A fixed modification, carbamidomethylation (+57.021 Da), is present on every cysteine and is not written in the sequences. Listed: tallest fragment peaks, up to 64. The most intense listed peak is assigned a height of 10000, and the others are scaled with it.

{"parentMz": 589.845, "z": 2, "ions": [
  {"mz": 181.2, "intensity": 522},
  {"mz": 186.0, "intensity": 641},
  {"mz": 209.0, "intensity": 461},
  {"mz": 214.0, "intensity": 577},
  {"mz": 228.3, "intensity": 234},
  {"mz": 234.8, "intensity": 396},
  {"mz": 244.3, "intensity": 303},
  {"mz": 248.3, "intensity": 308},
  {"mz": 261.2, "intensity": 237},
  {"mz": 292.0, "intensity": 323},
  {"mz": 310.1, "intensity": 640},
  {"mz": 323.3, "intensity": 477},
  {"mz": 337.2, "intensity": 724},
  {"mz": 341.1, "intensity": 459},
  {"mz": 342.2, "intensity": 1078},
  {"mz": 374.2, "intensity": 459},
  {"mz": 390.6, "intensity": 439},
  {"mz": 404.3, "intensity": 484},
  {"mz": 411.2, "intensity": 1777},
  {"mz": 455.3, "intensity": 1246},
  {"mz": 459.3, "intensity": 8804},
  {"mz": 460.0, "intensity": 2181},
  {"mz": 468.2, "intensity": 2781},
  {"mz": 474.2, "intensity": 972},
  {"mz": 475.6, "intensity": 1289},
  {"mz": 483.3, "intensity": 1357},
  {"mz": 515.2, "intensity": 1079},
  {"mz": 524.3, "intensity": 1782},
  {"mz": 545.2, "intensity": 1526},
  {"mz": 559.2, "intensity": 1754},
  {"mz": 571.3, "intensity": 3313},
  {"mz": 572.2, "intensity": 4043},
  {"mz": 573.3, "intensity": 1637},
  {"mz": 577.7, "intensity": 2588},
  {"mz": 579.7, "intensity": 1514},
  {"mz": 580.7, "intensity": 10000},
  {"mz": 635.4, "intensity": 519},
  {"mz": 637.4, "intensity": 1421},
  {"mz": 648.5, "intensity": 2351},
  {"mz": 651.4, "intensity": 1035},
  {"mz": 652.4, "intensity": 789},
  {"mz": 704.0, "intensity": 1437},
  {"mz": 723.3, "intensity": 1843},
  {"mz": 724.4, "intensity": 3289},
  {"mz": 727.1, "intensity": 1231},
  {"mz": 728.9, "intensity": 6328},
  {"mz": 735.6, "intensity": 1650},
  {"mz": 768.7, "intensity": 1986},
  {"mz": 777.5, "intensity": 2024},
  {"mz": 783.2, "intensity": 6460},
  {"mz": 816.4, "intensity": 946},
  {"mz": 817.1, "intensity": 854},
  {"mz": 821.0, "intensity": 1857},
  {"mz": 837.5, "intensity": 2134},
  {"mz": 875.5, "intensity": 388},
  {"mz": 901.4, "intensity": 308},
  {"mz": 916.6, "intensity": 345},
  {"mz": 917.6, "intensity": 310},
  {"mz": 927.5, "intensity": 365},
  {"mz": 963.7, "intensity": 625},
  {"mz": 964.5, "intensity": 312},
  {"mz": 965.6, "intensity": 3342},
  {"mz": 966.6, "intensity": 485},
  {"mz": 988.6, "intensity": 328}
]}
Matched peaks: 181.2 y1 +R(+6), 310.1 y2 +E, 411.2 y3 +T, 524.3 y4 +L, 637.4 y5 +L, 724.4 y6 +S, 837.5 y7 +L, 965.6 y8 +Q, 483.3 y8++, 214.0 b2 +NV, 342.2 b3 +Q, 455.3 b4 +L, 186.0 a2, 580.7 p-H2O++, 966.6 y8 isotope
Candidate: NVQLSLLTER(+6) (confidence 0.99)
Mods: a heavy SILAC label on R10
Share of listed intensity explained: 29%
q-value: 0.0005
Protein: Double-strand break repair protein MRE11 (MRE11, P49959)
Protein positions: 443-452
Measured neutral mass: 1177.675 Da

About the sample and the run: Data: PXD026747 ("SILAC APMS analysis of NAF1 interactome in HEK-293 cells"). The origin of the sample is Homo sapiens. Affinity purification of GFP-tagged H/ACA RNP proteins (NAF1, NHP2, GAR1) from inducible HEK293 cells with SILAC labelling against control cells without the tagged protein. The aim is to map the interactome and the assembly intermediates of box H/ACA RNPs. Recorded for this sample: strain: Flp-In T-REx 293; material: cells; time: 3 h induction. Proteins were proteolysed with trypsin. Instrument | LTQ Orbitrap Elite. Fragments were measured at unit resolution, so match them within 0.5 m/z.